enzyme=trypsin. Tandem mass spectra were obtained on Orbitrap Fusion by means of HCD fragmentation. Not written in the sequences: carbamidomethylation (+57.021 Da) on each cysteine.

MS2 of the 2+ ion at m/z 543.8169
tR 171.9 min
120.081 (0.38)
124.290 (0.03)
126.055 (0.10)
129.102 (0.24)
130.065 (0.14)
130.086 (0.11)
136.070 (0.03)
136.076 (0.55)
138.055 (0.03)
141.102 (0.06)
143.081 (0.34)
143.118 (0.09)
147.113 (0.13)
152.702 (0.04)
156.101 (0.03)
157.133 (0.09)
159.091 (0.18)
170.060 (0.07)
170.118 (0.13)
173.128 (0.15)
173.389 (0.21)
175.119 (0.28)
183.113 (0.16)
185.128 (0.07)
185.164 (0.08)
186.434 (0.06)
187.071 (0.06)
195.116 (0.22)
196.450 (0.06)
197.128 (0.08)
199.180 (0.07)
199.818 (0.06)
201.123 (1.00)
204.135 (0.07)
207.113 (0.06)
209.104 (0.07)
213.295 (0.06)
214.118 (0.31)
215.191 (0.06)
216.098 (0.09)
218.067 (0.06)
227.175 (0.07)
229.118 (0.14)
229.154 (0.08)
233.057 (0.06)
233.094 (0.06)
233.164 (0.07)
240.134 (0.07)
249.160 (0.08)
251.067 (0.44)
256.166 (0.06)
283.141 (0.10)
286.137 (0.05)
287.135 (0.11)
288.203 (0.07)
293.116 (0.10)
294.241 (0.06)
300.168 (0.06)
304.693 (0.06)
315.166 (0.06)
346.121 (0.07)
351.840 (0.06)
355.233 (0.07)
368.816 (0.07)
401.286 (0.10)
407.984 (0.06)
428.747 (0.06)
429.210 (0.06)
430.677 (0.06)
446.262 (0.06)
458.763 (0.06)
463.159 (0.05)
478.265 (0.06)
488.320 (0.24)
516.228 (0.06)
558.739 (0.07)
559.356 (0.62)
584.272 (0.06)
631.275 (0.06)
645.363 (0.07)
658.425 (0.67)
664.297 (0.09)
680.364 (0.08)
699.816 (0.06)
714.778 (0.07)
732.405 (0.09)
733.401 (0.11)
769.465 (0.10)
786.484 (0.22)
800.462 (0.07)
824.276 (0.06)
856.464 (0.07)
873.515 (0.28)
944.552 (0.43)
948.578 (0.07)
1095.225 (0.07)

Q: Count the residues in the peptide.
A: It has 10 residues.

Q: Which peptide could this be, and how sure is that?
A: (+43.01)-VASQVASILR 85%; other 15%

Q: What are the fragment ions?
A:
- 143.08: b(1)
- 175.12: y(1)
- 214.12: b(2)
- 283.14: b(3)-H2O
- 287.14: ASQ internal
- 288.20: y(2)
- 315.17: SQV internal
- 401.29: y(3)
- 428.75: y(8)-NH3++
- 429.21: b(4)
- 488.32: y(4)
- 559.36: y(5)
- 658.43: y(6)
- 786.48: y(7)
- 873.52: y(8)
- 944.55: y(9)

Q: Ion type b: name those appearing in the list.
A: b1, b2 and b4.

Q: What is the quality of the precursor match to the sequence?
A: That is an error of -0.1 ppm, since the calculated m/z is 543.8169.

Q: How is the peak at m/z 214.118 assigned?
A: m/z 214.118, ion b(2), the first 2 residues (VA), charge 1+.